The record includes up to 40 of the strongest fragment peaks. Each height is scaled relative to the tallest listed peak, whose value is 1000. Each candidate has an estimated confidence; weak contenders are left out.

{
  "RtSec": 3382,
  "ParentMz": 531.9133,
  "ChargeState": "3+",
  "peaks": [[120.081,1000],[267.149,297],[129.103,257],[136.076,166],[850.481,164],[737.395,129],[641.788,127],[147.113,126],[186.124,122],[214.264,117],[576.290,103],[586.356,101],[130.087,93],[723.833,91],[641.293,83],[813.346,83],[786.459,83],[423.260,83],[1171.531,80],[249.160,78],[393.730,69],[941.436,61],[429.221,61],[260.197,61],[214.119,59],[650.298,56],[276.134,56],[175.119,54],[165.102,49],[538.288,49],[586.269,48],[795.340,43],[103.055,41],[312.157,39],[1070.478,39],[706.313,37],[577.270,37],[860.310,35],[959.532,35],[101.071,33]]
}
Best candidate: FFQTEKC[Carbamidomethyl]DDYLK (0.99)
Calculated mass: 1592.7181 Da; Explained intensity: 66%; Backbone bonds with an ion: 9 of 11; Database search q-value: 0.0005
Fragment assignments: imm F at 120.081; a2+ at 267.149; y1-H2O+ at 129.103; imm Y at 136.076; y10-NH3++ at 641.788; y1+ at 147.113; y1-NH3+ at 130.087; y11++ at 723.833; y10-H2O++ at 641.293; y6+ at 813.346; y3+ at 423.260; y9+ at 1171.531; y2+ at 260.197; y10++ at 650.298; internal FQ at 276.134; y4+ at 538.288; y9++ at 586.269; y6-H2O+ at 795.340; y8+ at 1070.478; imm Q at 101.071

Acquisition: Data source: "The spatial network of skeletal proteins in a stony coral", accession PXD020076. Species: Stylophora pistillata. Proteins were subjected to digestion with trypsin. Instrument | Q Exactive HF.